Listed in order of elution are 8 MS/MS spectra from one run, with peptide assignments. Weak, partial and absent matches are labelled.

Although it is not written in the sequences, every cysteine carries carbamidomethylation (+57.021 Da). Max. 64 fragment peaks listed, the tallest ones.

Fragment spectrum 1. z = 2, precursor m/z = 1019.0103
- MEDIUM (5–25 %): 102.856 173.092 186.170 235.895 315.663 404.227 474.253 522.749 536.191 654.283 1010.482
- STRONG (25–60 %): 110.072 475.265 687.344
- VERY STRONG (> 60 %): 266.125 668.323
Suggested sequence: HQTVLQNTEGKNPDAWAK
Reliability: 60%
Precursor neutral mass: 2036.006 Da
Assignments:
110.072	imm(H)
266.125	b2
404.227	y3
475.265	y4
687.344	y6
1010.482	precursor-NH3++

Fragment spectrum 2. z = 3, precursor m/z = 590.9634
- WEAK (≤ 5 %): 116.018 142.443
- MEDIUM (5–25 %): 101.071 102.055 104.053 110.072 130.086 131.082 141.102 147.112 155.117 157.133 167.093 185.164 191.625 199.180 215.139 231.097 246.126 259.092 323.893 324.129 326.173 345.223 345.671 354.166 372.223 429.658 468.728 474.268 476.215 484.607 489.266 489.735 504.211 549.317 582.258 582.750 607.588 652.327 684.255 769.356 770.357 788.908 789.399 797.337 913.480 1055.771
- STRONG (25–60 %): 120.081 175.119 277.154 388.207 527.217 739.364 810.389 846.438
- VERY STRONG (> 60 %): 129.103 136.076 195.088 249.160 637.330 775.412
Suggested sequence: GHESSADIKAPEGFAVR
Reliability: 99%
Molecular formula: C76H119N23O26 | Monoisotopic mass: 1769.8697 Da | Intensity explained: 31% | Precursor neutral mass: 1769.868 Da
Assignments:
102.055	imm(E)
110.072	imm(H)
120.081	imm(F)
167.093	a2
175.119	y1
195.088	b2
324.129	b3
345.223	y3
388.207	y7++
489.735	b10-H2O++
549.317	y5
684.255	b7
775.412	y7
788.908	y15++
797.337	b8
846.438	y8

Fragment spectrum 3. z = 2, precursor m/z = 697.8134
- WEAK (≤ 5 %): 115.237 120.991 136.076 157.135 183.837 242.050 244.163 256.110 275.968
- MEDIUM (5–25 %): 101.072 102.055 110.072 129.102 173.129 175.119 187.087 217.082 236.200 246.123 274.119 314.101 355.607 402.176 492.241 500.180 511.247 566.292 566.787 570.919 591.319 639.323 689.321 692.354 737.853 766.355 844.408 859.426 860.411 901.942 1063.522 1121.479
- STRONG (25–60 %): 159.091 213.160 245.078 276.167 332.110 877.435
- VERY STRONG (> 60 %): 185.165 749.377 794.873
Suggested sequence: DESWQGTVTDTR
Reliability: 99%
Molecular formula: C57H87N17O24 | Monoisotopic mass: 1393.6110 Da | Intensity explained: 51% | Precursor neutral mass: 1393.612 Da
Assignments:
101.072	imm(Q)
102.055	imm(E)
159.091	imm(W)
175.119	y1
217.082	a2
245.078	b2
246.123	internal SW-CO
256.110	internal SW-H2O
274.119	internal SW
276.167	y2
314.101	b3-H2O
332.110	b3
402.176	internal SWQ
492.241	y4
500.180	b4-H2O
591.319	y5
692.354	y6
749.377	y7
859.426	y8-H2O
860.411	y8-NH3
877.435	y8
1063.522	y9

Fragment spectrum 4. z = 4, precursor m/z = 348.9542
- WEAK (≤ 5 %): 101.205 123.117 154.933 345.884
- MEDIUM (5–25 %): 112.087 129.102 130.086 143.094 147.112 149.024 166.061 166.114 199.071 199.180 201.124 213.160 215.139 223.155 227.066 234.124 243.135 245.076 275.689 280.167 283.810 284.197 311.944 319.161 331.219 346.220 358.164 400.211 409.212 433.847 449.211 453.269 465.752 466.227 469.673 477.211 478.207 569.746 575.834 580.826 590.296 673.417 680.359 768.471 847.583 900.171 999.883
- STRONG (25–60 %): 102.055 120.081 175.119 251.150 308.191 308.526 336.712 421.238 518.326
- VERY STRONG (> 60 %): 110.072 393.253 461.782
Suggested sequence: IEDIHLLVERR
Reliability: 99%
Molecular formula: C61H105N19O18 | Monoisotopic mass: 1391.7885 Da | Intensity explained: 63% | Protein's organism: Macaca mulatta | Precursor neutral mass: 1391.788 Da
Assignments:
102.055	imm(E)
110.072	imm(H)
112.087	imm(R-NH3)
166.114	y2++
175.119	y1
213.160	internal LV
215.139	a2
223.155	internal IH-CO
227.066	internal ED-H2O
243.135	b2
245.076	internal ED
251.150	internal IH
280.167	y4++
308.191	y7+++
308.526	y7+++ M+1
331.219	y2
336.712	y5++
345.884	y8+++
358.164	b3
393.253	y6++
453.269	y7-NH3++
461.782	y7++
518.326	y8++
575.834	y9++
590.296	b5-H2O
768.471	y6-NH3

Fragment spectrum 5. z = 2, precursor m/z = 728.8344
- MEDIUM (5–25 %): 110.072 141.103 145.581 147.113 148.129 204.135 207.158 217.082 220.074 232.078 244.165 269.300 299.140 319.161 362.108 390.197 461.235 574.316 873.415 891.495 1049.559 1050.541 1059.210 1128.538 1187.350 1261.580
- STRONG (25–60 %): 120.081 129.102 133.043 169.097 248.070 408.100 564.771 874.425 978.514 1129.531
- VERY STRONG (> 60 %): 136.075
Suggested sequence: CSCASGFLLAADGK
Reliability: 99%
Molecular formula: C60H97N17O21S2 | Monoisotopic mass: 1455.6486 Da | Intensity explained: 47% | Protein's organism: Macaca mulatta | Precursor neutral mass: 1455.654 Da
Assignments:
120.081	imm(F)
129.102	y1-H2O
133.043	a1
147.113	y1
204.135	y2
220.074	a2
248.070	b2
319.161	y3
390.197	y4
408.100	b3
461.235	y5
574.316	y6
891.495	y9
978.514	y10
1049.559	y11

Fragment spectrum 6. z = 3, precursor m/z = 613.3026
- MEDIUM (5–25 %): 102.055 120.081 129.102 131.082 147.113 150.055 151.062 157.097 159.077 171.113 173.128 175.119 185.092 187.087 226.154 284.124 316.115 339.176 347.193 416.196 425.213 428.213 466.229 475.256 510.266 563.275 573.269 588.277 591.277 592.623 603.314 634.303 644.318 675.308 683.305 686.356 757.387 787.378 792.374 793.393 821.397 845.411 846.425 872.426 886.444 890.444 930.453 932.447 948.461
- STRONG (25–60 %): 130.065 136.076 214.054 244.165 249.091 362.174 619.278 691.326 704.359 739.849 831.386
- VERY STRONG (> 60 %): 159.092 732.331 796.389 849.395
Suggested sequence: TPSAAYLWVGTGASEAEK
Reliability: 99%
Molecular formula: C82H124N20O28 | Monoisotopic mass: 1836.8894 Da | Intensity explained: 41% | Precursor neutral mass: 1836.886 Da
Assignments:
102.055	imm(E)
129.102	y1-H2O
136.076	imm(Y)
147.113	y1
159.092	imm(W)
171.113	a2
347.193	y3
416.196	y9-H2O++
428.213	b5
466.229	y10-NH3++
563.275	y5
573.269	b6-H2O
591.277	b6
603.314	internal PSAAYL
634.303	y6
686.356	b7-H2O
691.326	y7
704.359	b7
792.374	y8
831.386	y9-H2O
849.395	y9
872.426	b8-H2O
890.444	b8
930.453	y10-H2O
948.461	y10

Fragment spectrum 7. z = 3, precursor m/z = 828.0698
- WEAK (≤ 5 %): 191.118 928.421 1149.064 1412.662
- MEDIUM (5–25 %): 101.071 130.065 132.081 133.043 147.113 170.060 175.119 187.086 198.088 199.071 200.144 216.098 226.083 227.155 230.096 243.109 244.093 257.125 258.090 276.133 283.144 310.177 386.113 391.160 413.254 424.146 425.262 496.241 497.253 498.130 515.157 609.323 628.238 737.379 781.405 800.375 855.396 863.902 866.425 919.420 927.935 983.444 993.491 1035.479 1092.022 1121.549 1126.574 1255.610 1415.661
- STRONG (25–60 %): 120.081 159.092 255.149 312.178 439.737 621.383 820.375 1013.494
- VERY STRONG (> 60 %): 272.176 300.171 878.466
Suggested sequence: WLLSQQQADGSFQDPCPVIHR
Reliability: 99%
Molecular formula: C109H164N32O33S | Monoisotopic mass: 2481.1859 Da | Intensity explained: 66% | Precursor neutral mass: 2481.188 Da
Assignments:
101.071	imm(Q)
120.081	imm(F)
133.043	imm(C(cam))
159.092	imm(W)
175.119	y1
198.088	internal SQ-H2O
216.098	internal SQ
230.096	internal PC-CO
244.093	internal QD
257.125	internal QQ
258.090	internal PC
272.176	a2
276.133	internal FQ
300.171	b2
312.178	y2
391.160	internal FQD
413.254	b3
425.262	y3
439.737	y7++
497.253	y8++
621.383	y5
781.405	y6
855.396	y15-NH3++
863.902	y15++
878.466	y7
919.420	y16-NH3++
927.935	y16++
983.444	y17-NH3++
993.491	y8
1035.479	y18++
1092.022	y19++
1121.549	y9
1412.662	y12

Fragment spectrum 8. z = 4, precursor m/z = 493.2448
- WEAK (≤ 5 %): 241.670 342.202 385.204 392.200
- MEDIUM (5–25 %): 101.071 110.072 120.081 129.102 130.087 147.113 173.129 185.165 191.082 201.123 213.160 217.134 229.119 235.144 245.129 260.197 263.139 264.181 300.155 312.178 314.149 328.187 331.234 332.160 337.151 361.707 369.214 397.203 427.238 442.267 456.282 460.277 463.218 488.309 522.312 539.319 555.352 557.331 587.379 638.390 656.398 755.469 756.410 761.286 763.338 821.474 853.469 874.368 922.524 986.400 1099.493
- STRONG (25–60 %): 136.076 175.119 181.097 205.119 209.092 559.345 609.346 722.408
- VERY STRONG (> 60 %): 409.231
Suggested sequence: EPQDSYHFLPFSLPHR
Reliability: 90%
Molecular formula: C92H128N24O25 | Monoisotopic mass: 1968.9482 Da | Intensity explained: 52% | Protein's organism: Macaca mulatta | Precursor neutral mass: 1968.950 Da
Assignments:
101.071	imm(Q)
110.072	imm(H)
120.081	imm(F)
136.076	imm(Y)
173.129	internal SL-CO
175.119	y1
201.123	internal SL
205.119	y3++
209.092	b2-H2O
217.134	internal PF-CO
245.129	internal PF
312.178	y2
314.149	internal PFS-H2O
332.160	internal PFS
337.151	b3-H2O
392.200	y3-NH3
409.231	y3
427.238	y7++
522.312	y4
609.346	y5
756.410	y6
853.469	y7
986.400	b8-H2O
1099.493	b9-H2O
Likely co-fragmented peptide: VKDLVTVYVEALK (3+), giving y1 147.113, y2 260.197, y3 331.234, b4 456.282, y4 460.277, b5 555.352, y5 559.345, b6 656.398, y6 722.408, b7 755.469, y7 821.474, y8 922.524

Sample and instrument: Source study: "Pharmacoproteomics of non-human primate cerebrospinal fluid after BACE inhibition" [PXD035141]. Species: Macaca mulatta. The peptides come from proteins digested with trypsin. Note that the data were acquired on Q Exactive with HCD fragmentation.